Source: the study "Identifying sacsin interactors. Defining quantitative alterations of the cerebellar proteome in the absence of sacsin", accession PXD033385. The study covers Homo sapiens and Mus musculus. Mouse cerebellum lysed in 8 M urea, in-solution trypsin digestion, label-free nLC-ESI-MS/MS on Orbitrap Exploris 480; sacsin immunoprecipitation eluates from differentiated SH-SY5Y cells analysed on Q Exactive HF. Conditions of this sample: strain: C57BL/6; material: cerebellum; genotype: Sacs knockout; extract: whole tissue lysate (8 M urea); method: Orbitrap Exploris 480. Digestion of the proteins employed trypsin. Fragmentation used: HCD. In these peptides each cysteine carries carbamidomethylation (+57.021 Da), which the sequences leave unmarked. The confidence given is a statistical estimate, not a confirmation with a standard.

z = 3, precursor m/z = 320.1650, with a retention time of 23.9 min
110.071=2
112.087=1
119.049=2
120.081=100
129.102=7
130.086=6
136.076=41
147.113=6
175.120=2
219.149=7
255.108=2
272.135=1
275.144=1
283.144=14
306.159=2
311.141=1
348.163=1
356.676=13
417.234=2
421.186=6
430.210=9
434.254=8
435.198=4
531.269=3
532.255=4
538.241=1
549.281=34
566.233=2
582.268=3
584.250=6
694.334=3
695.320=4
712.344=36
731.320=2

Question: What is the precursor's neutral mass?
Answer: In daltons, 957.473, from (m/z − 1.00728) × 3.

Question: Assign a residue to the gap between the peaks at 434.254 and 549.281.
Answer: The peaks are 115.027 apart, matching aspartate (D) with residue mass 115.027.

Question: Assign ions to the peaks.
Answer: y1 = 147.11, y3 = 434.25, y4 = 549.28, y4²⁺ = 275.14, y5 = 712.34, y5²⁺ = 356.68, y6²⁺ = 430.21, y1-H2O = 129.10, y1-NH3 = 130.09, y4-H2O = 531.27, y4-NH3 = 532.26, y5-H2O = 694.33, y5-NH3 = 695.32, y5-NH3²⁺ = 348.16, a2 = 219.15, internal DR = 272.14, internal FY-CO = 283.14, internal FY = 311.14, internal YDR = 435.20, internal FYDR = 582.27, imm(R-NH3) = 112.09, imm(F) = 120.08, imm(Y) = 136.08

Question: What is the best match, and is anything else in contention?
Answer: VFYDRMK [very strong]

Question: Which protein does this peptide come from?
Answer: Inositol 1,4,5-trisphosphate-gated calcium channel ITPR1 (ITPR1, Q14643, Homo sapiens), residues 1867 to 1873; the same sequence is also encoded elsewhere (other genes: 1).

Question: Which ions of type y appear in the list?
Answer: y1, y3, y4, y5 and y6.